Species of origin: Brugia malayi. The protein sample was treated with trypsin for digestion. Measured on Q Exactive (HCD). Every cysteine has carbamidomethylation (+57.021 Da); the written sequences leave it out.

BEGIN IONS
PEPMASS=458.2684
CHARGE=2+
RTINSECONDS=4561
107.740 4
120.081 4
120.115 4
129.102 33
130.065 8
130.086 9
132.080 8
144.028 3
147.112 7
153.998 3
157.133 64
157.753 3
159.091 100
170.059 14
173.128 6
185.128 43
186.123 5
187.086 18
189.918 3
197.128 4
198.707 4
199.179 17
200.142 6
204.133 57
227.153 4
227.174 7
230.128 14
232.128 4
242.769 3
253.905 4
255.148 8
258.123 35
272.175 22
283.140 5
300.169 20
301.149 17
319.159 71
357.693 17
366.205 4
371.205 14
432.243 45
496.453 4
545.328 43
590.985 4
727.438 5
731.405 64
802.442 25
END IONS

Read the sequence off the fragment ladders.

The precursor has m/z 458.2684 and charge 2+, which gives a neutral mass of 914.522 Da.

y ladder from the C-terminus, baseline water + proton = 19.018:
y1 147.112: +128.094 = K
y2 204.133: +57.021 = G
y3 319.159: +115.026 = a mass that would fit D
y4 432.243: +113.084 = L/I
y5 545.328: +113.085 = L/I
y6 731.405: +186.077 = W
y7 802.442: +71.037 = A
Gap between the last y ion and the whole peptide (MH+): 113.09 = L/I

b ladder, read from the N-terminal end, beginning with a proton (1.007):
b2 185.128: +184.121 = a gap that could be A + L/I
b3 371.205: +186.077 = W

Sequence with mass gaps: LAWLL(115.026 Da)GK. L stands for leucine or isoleucine, which have the same mass.

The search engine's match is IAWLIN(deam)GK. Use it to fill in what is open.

N(deam) weighs 115.027, for the gap of 115.026.
Peptide mass: 914.523 Da (calculated).

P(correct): 99%
Assigned peaks: y1-H2O (129.102) | y1-NH3 (130.086) | y1 (147.112) | a2 (157.133) | immonium W (159.091) | b2 (185.128) | y2-H2O (186.123) | internal LI-CO (199.179) | y2 (204.133) | internal LI (227.174) | internal AW-CO (230.128) | internal AW (258.123) | internal WL-CO (272.175) | internal WL (300.169) | y3-H2O (301.149) | y3 (319.159) | y6-NH3 2+ (357.693) | y6 2+ (366.205) | b3 (371.205) | y4 (432.243) | y5 (545.328) | y6 (731.405) | y7 (802.442)